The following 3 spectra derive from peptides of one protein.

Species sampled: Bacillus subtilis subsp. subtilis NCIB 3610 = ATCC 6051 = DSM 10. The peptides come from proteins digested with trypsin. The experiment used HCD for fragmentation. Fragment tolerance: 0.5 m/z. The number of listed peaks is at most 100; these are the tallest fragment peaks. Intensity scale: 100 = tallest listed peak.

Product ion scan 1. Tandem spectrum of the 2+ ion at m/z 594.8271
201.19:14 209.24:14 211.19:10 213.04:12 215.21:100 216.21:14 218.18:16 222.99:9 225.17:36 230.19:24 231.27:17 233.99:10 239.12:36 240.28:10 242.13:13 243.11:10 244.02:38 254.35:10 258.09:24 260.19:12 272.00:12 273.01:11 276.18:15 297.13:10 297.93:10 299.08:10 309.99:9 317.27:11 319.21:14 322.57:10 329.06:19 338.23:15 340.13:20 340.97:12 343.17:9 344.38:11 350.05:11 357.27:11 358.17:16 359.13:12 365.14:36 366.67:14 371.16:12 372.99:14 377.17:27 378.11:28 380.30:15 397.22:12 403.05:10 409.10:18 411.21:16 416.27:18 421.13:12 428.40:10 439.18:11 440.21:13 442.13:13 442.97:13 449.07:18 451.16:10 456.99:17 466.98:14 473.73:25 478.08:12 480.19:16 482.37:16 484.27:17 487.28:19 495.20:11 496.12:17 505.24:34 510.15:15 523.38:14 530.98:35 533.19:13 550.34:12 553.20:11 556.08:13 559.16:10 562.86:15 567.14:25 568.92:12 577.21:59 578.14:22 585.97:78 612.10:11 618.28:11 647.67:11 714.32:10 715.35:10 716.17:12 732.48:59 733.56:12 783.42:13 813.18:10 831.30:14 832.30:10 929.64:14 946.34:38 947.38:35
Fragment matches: 276.18: y2, 377.17: y3, 505.24: y4, 618.28: y5, 732.48: y6, 946.34: y8, 358.17: b3, 225.17: b2-H2O, 340.13: b3-H2O, 439.18: b4-H2O, 553.20: b5-H2O, 215.21: a2, 585.97: precursor-H2O++, 733.56: y6 isotope
Candidates, best first:
1. ELDVNIKTEK: high, 99%

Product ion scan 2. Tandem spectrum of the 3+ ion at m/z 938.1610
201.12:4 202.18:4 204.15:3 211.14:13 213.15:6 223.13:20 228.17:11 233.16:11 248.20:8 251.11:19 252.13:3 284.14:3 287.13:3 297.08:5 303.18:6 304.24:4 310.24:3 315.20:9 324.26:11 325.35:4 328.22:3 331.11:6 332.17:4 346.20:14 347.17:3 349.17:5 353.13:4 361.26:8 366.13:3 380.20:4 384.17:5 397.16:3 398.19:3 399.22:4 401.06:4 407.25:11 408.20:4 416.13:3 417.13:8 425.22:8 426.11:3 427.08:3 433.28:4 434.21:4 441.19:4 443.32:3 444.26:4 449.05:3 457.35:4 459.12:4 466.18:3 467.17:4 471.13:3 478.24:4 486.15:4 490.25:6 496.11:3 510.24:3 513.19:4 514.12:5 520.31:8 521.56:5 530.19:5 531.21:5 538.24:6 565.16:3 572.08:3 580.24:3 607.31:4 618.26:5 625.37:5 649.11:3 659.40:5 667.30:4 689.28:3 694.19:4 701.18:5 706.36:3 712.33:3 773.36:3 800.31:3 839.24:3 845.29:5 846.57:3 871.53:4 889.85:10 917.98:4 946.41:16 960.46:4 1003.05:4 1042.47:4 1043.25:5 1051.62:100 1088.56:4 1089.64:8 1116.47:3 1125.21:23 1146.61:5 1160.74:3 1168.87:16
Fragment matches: 248.20: y2, 361.26: y3, 490.25: y4, 618.26: y5, 960.46: y8, 1088.56: y9, 889.85: y16++, 946.41: y17++, 251.11: b2, 478.24: b4, 712.33: b6, 233.16: b2-H2O, 346.20: b3-H2O, 223.13: a2
Candidates, best first:
1. YSLNSFPILTLSVSSDKDNLQELTK: high, 99%

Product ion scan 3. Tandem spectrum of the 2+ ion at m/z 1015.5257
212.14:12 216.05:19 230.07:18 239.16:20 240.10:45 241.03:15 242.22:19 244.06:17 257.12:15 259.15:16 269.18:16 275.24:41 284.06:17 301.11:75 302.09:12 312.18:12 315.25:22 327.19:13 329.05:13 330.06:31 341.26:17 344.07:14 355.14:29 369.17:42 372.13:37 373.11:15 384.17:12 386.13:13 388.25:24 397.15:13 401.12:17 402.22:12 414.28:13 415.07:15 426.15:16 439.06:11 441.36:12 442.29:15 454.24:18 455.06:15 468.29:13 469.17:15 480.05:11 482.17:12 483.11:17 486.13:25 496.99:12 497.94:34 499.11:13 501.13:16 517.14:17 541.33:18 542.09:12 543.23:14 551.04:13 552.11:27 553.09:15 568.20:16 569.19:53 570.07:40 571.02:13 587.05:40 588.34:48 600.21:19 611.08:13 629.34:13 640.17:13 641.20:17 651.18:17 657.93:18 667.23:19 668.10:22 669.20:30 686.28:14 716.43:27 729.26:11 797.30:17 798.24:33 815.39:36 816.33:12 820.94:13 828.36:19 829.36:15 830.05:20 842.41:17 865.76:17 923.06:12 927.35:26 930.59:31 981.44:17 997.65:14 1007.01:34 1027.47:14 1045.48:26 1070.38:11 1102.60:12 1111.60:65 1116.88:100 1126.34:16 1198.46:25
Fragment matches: 275.24: y2, 388.25: y3, 517.14: y4, 588.34: y5, 716.43: y6, 930.59: y8, 1045.48: y9, 1116.88: y10, 830.05: y15++, 923.06: y17++, 301.11: b3, 372.13: b4, 486.13: b5, 587.05: b6, 686.28: b7, 257.12: y2-H2O, 284.06: b3-NH3, 355.14: b4-NH3, 468.29: b5-H2O, 469.17: b5-NH3, 569.19: b6-H2O, 669.20: b7-NH3, 797.30: b8-H2O, 798.24: b8-NH3, 344.07: a4, 815.39: b8 or y7
Candidates, best first:
1. ANDANTVEVADDVKAELKK: high, 99%

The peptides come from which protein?
Swarming motility protein SwrC (swrC, O31501).

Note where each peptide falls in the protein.
YSLNSFPILTLSVSSDKDNLQELTK (130-154), ANDANTVEVADDVKAELKK (321-339), ELDVNIKTEK (777-786).

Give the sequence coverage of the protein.
5% of the protein: 54 of 1052 residues.